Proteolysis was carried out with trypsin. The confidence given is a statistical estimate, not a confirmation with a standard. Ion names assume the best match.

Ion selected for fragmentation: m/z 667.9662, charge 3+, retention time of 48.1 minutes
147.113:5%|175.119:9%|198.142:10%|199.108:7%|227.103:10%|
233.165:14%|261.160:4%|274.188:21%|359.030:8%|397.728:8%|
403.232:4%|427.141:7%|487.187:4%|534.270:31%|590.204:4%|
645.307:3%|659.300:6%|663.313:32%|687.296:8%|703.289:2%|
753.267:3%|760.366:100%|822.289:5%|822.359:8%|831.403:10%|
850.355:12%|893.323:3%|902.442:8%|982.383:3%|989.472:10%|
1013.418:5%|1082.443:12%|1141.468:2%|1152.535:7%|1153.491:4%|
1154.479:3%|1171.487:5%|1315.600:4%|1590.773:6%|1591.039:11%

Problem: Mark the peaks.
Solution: 175.12 is y1 +R, 274.19 is y2 +V, 403.23 is y3 +E, 534.27 is y4 +M, 663.31 is y5 +E, 760.37 is y6 +P, 831.40 is y7 +A, 902.44 is y8 +A, 989.47 is y9 +S, 1152.54 is y10 +Y, 1315.60 is y11 +Y, 261.16 is b2 +FL, 687.30 is b5 +C(cam)EH, 850.36 is b6 +Y, 1013.42 is b7 +Y, 1171.49 is b9 +SA, 645.31 is y5-H2O, 1082.44 is b8-H2O, 233.17 is a2, 659.30 is a5, 822.36 is a6, 199.11 is PE-CO internal, 227.10 is PE internal, 427.14 is C(cam)EH internal, 487.19 is PEME internal, 590.20 is C(cam)EHY internal

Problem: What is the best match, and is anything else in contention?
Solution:
  FLC(cam)EHYYSAAPEMEVR (prob. 99%)

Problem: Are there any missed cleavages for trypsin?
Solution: Missed sites: 0.

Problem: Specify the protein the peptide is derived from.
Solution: Protein-serine/threonine kinase (A0A3Q0KH84), residues 205 to 220.

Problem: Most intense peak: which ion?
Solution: The ion at m/z 760.366 is y6, corresponding to the last 6 residues (PEMEVR), charge 1+.

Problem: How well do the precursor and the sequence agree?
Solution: Calculated m/z: 667.9660; error: +0.4 ppm.